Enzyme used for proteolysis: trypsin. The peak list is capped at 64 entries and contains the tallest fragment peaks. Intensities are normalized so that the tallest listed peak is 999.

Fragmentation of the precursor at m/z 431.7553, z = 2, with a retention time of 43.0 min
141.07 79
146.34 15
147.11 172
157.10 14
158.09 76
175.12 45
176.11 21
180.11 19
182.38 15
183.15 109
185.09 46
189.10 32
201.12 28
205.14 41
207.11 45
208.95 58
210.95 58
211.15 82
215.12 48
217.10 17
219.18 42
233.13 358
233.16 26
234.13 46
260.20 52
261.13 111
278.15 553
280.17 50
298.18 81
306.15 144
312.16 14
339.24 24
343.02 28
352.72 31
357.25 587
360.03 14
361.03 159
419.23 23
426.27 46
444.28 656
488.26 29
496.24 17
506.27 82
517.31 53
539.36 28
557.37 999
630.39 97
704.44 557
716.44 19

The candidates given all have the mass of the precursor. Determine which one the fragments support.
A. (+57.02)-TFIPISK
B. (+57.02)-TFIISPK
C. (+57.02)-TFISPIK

The answer is C. How many b and y ions does each candidate match? 7 for A, 7 for B and 10 for C.

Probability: 85%
Labelled peaks: 147.11 [y1]; 157.10 [int. SP-CO]; 183.15 [int. PI-CO]; 185.09 [int. SP]; 201.12 [int. IS]; 211.15 [int. PI]; 260.20 [y2]; 278.15 [a2]; 280.17 [int. ISP-H2O]; 298.18 [int. ISP]; 306.15 [b2]; 339.24 [y3-H2O]; 352.72 [y6²⁺]; 357.25 [y3]; 419.23 [b3]; 426.27 [y4-H2O]; 444.28 [y4]; 488.26 [b4-H2O]; 506.27 [b4]; 539.36 [y5-H2O]; 557.37 [y5]; 704.44 [y6]